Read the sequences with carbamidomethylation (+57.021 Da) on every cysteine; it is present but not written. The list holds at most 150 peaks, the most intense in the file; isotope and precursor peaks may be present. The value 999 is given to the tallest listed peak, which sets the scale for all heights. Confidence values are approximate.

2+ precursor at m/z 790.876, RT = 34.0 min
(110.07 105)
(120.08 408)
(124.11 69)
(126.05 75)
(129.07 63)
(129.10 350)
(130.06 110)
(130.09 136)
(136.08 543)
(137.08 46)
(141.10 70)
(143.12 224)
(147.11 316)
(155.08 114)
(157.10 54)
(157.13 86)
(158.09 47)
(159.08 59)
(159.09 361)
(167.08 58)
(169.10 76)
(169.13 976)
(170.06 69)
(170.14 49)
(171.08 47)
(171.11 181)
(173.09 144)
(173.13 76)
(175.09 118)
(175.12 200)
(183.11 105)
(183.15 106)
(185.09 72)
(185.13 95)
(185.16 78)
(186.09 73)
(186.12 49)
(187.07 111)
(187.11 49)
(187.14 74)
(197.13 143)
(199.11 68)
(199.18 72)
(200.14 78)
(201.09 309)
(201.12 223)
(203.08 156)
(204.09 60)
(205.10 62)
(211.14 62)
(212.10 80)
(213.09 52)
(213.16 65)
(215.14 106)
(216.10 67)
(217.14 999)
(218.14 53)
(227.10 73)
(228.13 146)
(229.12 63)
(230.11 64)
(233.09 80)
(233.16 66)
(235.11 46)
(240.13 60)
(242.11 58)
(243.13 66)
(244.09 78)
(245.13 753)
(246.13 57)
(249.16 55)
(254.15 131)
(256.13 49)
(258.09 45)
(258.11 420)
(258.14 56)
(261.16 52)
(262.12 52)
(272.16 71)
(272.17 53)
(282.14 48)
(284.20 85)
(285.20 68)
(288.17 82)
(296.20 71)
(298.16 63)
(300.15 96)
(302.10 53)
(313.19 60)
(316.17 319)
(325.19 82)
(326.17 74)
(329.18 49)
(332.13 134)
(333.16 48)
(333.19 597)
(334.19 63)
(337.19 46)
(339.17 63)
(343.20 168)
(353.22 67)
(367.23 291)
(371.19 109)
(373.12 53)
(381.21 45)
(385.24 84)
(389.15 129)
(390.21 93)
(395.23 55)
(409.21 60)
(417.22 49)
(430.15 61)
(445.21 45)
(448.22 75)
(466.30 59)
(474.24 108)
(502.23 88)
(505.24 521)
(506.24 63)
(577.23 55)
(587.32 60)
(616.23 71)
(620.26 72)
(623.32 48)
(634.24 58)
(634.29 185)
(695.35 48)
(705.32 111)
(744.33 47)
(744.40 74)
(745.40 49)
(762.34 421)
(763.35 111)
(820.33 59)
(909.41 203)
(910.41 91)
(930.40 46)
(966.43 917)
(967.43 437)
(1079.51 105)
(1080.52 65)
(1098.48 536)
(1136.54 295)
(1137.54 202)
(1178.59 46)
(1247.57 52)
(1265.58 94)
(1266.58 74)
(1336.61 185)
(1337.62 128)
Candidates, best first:
1. LMAEGIGFGAEGDWK | near certain
Molecular formula: C71H105N17O22S
Explained intensity: 57%
Bond coverage: 13 of 14
Measured neutral mass: 1579.737 Da
Peak labels: 147.11 = y1, 333.19 = y2, 448.22 = y3, 505.24 = y4, 634.29 = y5, 705.32 = y6, 762.34 = y7, 909.41 = y8, 966.43 = y9, 1079.51 = y10, 1136.54 = y11, 1265.58 = y12, 1336.61 = y13, 245.13 = b2, 316.17 = b3, 445.21 = b4, 502.23 = b5, 129.10 = y1-18, 130.09 = y1-17, 744.33 = y7-18, 1247.57 = y12-18, 298.16 = b3-18, 217.14 = a2, 417.22 = a4, 474.24 = a5, 129.07 = int. GA, 143.12 = int. GI-28, 159.08 = int. EG-28, 171.11 = int. GI, 173.09 = int. AE-28, 175.09 = int. MA-28, 187.07 = int. EG, 201.09 = int. AE, 203.08 = int. MA, 205.10 = int. GF, 228.13 = int. GIG, 258.11 = int. AEG, 262.12 = int. GFG, 282.14 = int. EGI-18, 300.15 = int. EGI, 302.10 = int. EGD, 332.13 = int. MAE, 333.16 = int. GFGA, 371.19 = int. AEGI, 389.15 = int. MAEG, 120.08 = Imm-F, 159.09 = Imm-W, 218.14 = a2 iso1, 246.13 = b2 iso1, 334.19 = y2 iso1, 506.24 = y4 iso1, 763.35 = y7 iso1, 910.41 = y8 iso1, 967.43 = y9 iso1, 1080.52 = y10 iso1, 1137.54 = y11 iso1, 1266.58 = y12 iso1, 1337.62 = y13 iso1

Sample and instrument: Protease used: trypsin. Instrument = Q Exactive; fragmentation = HCD.